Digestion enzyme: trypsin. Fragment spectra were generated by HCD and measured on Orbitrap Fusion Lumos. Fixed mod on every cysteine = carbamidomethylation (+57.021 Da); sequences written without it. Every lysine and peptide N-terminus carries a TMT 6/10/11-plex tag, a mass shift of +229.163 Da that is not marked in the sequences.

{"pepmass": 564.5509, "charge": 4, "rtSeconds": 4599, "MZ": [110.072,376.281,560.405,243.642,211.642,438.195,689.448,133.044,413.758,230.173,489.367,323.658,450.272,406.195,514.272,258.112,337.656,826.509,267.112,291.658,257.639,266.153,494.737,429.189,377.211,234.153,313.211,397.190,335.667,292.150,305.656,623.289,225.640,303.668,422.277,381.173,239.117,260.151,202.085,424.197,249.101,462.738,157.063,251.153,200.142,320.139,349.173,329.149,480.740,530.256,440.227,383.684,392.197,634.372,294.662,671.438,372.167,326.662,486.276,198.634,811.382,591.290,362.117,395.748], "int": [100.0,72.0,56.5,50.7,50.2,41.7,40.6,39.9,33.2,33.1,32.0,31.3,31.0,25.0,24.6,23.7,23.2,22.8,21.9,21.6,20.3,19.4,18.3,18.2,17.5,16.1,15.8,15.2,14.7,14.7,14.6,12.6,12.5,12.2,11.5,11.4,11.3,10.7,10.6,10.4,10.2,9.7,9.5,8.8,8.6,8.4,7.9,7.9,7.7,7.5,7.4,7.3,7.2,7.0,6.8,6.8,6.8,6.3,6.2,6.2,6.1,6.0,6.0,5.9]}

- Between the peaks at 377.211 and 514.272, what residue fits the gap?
  Gap: 137.061 | Match: histidine (H) | Residue mass: 137.059

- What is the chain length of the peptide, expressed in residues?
  The peptide is 16 residues long.

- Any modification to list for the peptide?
  Yes. To be listed: oxidation on M1.

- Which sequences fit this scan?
  M(ox)HCSNLAADALHEAIK
Estimated confidence: high, 99%

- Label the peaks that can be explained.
  imm(H) 110.07
imm(C(cam)) 133.04
SN internal 202.09
tag ion 230.17
HE-CO internal 239.12
HE-H2O internal 249.10
LH internal 251.15
b2^2 257.64
AAD internal 258.11
HE internal 267.11
AADA internal 329.15
b3^2 337.66
CSN internal 362.12
b4-H2O^2 372.17
y1 376.28
b1 377.21
b4^2 381.17
y5^2 413.76
b5-H2O^2 429.19
b5^2 438.20
b2-CH4SO 450.27
a2 486.28
y2 489.37
b6^2 494.74
b2 514.27
b7^2 530.26
y3 560.41
b9^2 623.29
y10^2 634.37
y4-H2O 671.44
y4 689.45
b5-CH4SO 811.38
y5 826.51

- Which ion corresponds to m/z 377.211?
  The m/z 377.211 peak is b1, meaning the first residue (M), charge 1+.

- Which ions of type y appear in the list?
  y1, y2, y3, y4, y5 and y10.